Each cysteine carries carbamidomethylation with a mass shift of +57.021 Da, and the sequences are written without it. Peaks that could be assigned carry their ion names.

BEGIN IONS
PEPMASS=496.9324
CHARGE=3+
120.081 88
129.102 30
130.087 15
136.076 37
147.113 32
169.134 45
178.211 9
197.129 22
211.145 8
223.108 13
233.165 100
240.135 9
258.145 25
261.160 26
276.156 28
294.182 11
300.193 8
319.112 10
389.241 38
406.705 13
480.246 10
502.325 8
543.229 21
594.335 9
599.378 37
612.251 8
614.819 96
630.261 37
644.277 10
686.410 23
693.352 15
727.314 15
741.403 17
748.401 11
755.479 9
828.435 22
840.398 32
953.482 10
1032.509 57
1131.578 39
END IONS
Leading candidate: unidentified
Observed mass: 1487.775 Da

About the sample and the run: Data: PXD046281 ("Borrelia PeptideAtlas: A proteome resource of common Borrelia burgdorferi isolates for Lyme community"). This sample is of Borreliella burgdorferi origin. Sample conditions: run type: fraction series; strain: B31-5A4; extract: total proteome, high pH reversed-phase fractionation; fraction: fraction 6.